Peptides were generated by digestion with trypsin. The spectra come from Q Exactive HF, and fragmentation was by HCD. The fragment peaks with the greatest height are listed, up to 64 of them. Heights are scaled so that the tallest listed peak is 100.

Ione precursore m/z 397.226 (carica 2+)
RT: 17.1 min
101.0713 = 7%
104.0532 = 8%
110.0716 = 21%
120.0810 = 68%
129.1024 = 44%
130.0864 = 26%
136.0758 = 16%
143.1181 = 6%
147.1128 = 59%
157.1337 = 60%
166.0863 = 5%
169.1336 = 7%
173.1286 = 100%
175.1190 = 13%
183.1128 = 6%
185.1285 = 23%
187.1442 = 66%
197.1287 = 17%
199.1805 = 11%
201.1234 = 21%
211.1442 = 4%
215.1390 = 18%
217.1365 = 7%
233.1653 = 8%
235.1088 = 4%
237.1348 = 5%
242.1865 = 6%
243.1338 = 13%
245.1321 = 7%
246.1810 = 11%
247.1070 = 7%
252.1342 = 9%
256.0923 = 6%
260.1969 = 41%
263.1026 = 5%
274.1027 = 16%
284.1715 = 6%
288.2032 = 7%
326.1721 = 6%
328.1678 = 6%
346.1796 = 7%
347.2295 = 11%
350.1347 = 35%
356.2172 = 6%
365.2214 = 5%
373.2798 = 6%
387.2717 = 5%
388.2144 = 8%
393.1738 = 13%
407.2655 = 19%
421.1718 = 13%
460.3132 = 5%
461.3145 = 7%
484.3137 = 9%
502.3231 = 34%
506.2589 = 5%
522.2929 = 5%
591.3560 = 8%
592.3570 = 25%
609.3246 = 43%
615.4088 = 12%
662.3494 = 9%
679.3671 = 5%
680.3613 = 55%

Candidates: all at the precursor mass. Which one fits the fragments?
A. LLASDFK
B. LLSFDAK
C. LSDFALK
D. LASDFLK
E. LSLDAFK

Option: D; peptide: LASDFLK.

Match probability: 99%
Marked peaks:
imm. F 120.0810
y1-H2O 129.1024
y1-NH3 130.0864
y1 147.1128
a2 157.1337
b2 185.1285
y2-H2O 242.1865
internal ASD-H2O 256.0923
y2 260.1969
internal ASD 274.1027
internal SDF 350.1347
y3 407.2655
internal ASDF 421.1718
y4 522.2929
y5 609.3246
y6-H2O 662.3494
y6 680.3613